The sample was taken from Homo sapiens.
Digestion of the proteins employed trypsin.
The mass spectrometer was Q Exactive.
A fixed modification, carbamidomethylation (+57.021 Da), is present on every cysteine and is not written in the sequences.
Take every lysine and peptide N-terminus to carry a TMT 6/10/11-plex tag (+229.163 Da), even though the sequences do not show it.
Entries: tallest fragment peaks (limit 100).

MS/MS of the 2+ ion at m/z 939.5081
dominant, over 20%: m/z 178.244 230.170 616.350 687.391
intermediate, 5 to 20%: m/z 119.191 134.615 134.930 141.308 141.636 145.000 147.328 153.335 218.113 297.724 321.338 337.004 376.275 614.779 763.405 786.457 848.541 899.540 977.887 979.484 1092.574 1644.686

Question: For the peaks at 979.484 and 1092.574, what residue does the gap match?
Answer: The spacing of 113.090 matches leucine or isoleucine (L/I), whose residue mass is 113.084.

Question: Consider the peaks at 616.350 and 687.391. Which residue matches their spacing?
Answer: The distance between the peaks is 71.041, which fits the residue mass of alanine (A), 71.037.

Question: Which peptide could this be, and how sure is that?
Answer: GTLDAVLTDEEEK
Confidence in the match: 99%

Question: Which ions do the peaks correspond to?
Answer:
* 616.350 = b4+
* 230.170 = tag ion
* 687.391 = b5+
* 376.275 = y1+
* 899.540 = b7+
* 979.484 = y6+
* 786.457 = b6+
* 763.405 = y4+
* 1092.574 = y7+

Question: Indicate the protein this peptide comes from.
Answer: eEF1A lysine and N-terminal methyltransferase (METTL13, Q8N6R0), residues 122 to 134.

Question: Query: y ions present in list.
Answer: y1, y4, y6 and y7.

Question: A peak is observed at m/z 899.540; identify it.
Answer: The identity of the m/z 899.540 peak is b7+: the first 7 residues (GTLDAVL), charge 1+.